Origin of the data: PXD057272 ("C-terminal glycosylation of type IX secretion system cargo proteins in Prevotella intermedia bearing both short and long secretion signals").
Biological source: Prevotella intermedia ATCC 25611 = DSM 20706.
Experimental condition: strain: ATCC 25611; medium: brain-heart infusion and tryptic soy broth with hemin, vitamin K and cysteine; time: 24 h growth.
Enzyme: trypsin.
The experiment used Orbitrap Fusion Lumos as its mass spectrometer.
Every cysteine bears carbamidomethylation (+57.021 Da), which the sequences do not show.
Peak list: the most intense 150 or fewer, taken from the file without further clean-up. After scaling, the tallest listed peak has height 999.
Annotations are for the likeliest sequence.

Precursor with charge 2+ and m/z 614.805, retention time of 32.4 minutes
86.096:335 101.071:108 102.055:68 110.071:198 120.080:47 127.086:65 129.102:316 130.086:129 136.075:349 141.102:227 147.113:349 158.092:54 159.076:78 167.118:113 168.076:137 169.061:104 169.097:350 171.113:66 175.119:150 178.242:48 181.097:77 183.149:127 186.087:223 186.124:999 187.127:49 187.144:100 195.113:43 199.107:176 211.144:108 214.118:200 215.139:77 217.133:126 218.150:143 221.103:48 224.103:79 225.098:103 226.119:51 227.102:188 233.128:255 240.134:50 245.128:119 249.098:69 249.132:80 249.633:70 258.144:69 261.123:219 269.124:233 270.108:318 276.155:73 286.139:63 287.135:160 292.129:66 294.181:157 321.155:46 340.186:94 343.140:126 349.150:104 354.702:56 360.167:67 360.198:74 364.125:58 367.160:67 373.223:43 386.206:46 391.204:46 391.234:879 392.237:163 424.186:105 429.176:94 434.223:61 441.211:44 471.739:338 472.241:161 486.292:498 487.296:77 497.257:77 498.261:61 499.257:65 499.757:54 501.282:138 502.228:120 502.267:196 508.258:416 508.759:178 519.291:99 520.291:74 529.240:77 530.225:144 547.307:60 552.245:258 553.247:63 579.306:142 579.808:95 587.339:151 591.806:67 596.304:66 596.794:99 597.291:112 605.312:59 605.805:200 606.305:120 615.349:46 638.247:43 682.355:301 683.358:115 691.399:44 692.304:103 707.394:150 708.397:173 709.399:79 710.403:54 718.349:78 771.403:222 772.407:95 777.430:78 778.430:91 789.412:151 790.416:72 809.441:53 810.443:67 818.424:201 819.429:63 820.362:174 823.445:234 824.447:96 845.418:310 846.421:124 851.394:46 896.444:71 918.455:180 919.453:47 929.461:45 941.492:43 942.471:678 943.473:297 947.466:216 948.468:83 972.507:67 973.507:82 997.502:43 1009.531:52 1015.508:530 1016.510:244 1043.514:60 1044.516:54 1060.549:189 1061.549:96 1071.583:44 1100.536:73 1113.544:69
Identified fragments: y1 +K (147.113) | y2 +F (294.181) | y3 +P (391.234) | y4 +Q (519.291) | y5 +Y (682.355) | y6 +Y (845.418) | y7 +P (942.471) | y7++ (471.739) | y8 +T (1043.514) | y9 +G (1100.536) | b2 +QG (186.087) | b3 +T (287.135) | y1-H2O (129.102) | y1-NH3 (130.086) | y3-H2O (373.223) | y4-H2O (501.282) | y4-NH3 (502.267) | b2-H2O (168.076) | b2-NH3 (169.061) | b3-H2O (269.124) | b3-NH3 (270.108) | b4-NH3 (367.160) | b5-H2O (529.240) | b5-NH3 (530.225) | b6-H2O (692.304) | b7-H2O (820.362) | a1 (101.071) | a2 (158.092) | int(PYY) (424.186) | int(PYYQ) (552.245) | imm. F (120.080) | imm. Y (136.075) | y3 isotope (392.237) | y7++ isotope (472.241) | int(PYYQ) isotope (553.247) | y5 isotope (683.358) | y6 isotope (846.421) | y7 isotope (943.473) | y8 isotope (1044.516)
Matches: {"QGTPYYQPFK": "99%"}
Modifications: none
Formula: C59H81N13O16
Share of listed intensity explained: 36%
Precursor neutral mass: 1227.595 Da
Cleavage: one end was not made by the enzyme
Residues the ladder does not order: none